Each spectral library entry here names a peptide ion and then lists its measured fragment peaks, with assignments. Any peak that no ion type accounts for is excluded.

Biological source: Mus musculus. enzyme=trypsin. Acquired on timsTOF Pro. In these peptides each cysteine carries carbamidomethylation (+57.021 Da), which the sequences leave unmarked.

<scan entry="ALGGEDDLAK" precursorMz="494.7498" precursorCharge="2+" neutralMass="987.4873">
<mz>446.2640 459.2260 561.2860 630.2710 640.2550 658.2640 690.3290 747.3510 804.3720 917.4660</mz>
<intensity>2.1 1.5 4.4 1.8 2.3 4.5 3.3 11.3 100.0 2.5</intensity>
<annotation>"y4" "y9^2" "y5" "a7" "b7-18" "b7" "y6" "y7" "y8" "y9"</annotation>
</scan>
P(correct): 99%

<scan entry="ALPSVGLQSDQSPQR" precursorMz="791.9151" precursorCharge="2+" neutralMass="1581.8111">
<mz>507.2870 525.3050 615.3150 690.8410 817.3780 945.4350 1115.5439 1214.6010 1398.6940</mz>
<intensity>2.1 1.2 2.3 2.9 4.3 4.4 12.2 1.5 100.0</intensity>
<annotation>"b6-18" "b6" "y5" "y13-18^2" "y7" "y8" "y10" "y11" "y13"</annotation>
</scan>
P(correct): 99%

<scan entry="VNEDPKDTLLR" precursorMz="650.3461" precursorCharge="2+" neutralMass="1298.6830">
<mz>343.1580 470.7640 502.3410 617.3570 641.3530 745.4600 798.3740 842.5110 939.5350 957.5290 1068.5520 1086.5740 1183.6100 1200.6110 1299.6920</mz>
<intensity>1.7 1.2 2.7 6.1 1.9 4.8 2.2 36.4 1.6 4.7 1.1 6.1 2.0 20.8 100.0</intensity>
<annotation>"b3" "y8-17^2" "y4" "y5" "parent-18^2" "y6" "b7" "y7" "y8-18" "y8" "y9-18" "y9" "y10-17" "y10" "parent"</annotation>
</scan>
P(correct): 99%